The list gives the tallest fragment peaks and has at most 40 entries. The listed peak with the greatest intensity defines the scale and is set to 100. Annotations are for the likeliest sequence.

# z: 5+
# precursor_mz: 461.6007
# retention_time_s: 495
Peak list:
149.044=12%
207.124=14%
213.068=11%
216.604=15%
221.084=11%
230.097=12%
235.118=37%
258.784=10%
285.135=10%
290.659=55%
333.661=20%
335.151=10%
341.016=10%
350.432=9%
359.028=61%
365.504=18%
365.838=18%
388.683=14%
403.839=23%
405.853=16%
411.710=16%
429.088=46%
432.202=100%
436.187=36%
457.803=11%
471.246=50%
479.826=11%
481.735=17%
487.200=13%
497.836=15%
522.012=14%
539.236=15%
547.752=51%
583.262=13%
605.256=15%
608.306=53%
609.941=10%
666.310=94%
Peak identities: 216.604 = y3(2+) | 285.135 = y4(2+) | 333.661 = y5(2+) | 335.151 = y2 | 432.202 = y3 | 471.246 = b4 | 481.735 = y8(2+) | 666.310 = y5
Candidates, best first:
1. GRAWGHPC[Carbamidomethyl]EMC[Carbamidomethyl]PAQPHPC[Carbamidomethyl]R, probable, 90%
Modified residues: carbamidomethylation on C8, carbamidomethylation on C11 and carbamidomethylation on C18
Chemical formula: C95H142N34O26S4
Monoisotopic mass: 2302.9717 Da
Precursor error: -2.0 ppm
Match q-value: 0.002
Protein match: Fibrillin-1 (FBN1, P35555)
Location: 214-232
Taxon: Homo sapiens
Observed mass: 2302.967 Da
Cleavage: one end was not made by the enzyme

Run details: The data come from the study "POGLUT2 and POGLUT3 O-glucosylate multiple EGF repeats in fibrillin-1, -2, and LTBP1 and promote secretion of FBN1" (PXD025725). Sample organism: Homo sapiens. Sample details: strain: HEK293T; material: recombinant protein purified from conditioned medium; genotype: wild type; protein: FBN1 N-terminal fragment. Digestion: trypsin. Instrument = Q Exactive; fragmentation = HCD.